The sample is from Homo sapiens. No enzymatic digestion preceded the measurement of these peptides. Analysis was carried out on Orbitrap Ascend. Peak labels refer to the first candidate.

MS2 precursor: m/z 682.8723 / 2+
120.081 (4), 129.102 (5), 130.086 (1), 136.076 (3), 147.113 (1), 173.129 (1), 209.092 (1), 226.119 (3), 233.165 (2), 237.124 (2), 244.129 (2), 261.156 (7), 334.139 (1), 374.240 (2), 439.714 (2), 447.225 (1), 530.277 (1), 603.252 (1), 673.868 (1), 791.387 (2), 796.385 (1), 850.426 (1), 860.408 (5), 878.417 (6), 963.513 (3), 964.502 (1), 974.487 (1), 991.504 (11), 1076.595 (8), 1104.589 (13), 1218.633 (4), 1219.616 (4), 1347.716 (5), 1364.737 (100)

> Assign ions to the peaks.
mz,ion
147.113,y1 +K
261.156,y2 +N
374.240,y3 +I
964.502,y8
530.277,b4
791.387,b6 +FN
878.417,b7 +S
439.714,b7^2
991.504,b8 +L
1104.589,b9 +I
1218.633,b10 +N
129.102,y1-H2O
130.086,y1-NH3
244.129,y2-NH3
860.408,b7-H2O
974.487,b8-NH3
850.426,a7
963.513,a8
1076.595,a9
673.868,prec-H2O^2
1364.737,prec
120.081,immonium F

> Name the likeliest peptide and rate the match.
RLMEFNSLINK
Posterior probability: 99%

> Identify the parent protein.
Serine/threonine-protein kinase ATR (ATR, Q13535), residues 2337 to 2347.

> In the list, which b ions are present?
b4, b6, b7, b8, b9 and b10.